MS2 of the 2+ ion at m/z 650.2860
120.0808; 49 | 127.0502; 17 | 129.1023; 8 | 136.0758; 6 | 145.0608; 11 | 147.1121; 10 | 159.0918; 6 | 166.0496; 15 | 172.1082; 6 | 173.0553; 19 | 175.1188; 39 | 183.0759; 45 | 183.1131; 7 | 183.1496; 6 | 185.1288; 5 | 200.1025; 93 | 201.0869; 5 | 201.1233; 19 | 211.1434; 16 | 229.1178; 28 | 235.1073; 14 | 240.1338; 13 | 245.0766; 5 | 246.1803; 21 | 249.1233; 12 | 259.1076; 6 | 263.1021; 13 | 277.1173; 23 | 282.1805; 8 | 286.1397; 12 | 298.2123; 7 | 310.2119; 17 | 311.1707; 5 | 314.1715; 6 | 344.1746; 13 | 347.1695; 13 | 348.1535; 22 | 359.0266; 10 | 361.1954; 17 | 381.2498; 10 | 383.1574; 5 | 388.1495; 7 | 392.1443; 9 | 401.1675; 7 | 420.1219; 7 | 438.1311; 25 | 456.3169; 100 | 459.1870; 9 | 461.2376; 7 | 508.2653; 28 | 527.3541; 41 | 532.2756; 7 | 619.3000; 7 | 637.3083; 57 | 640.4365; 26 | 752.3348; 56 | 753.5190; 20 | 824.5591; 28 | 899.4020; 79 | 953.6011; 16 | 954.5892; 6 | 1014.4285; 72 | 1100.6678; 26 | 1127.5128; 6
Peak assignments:
m/z 175.1188: y1 +R
m/z 361.1954: y2 +W
m/z 508.2653: y3 +F
m/z 637.3083: y4 +E
m/z 752.3348: y5 +D
m/z 899.4020: y6 +F
m/z 1014.4285: y7 +D
m/z 1127.5128: y8 +L
m/z 173.0553: b2 +GD
m/z 286.1397: b3 +L
m/z 401.1675: b4 +D
m/z 344.1746: y2-17
m/z 619.3000: y4-18
m/z 383.1574: b4-18
m/z 145.0608: a2
m/z 392.1443: internal FDE
m/z 120.0808: imm. F
m/z 159.0918: imm. W
Leading candidate: GDLDFDEFWR (confidence 99%)
Mods: none | Formula: C60H78N14O19 | Precursor mass error: +0.5 ppm | Explained intensity: 38% | Bonds covered: 8 of 9 | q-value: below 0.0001 | Order taken from the database: G1-D2

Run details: Protein cleavage by trypsin. MS/MS on Q Exactive, fragmentation by HCD.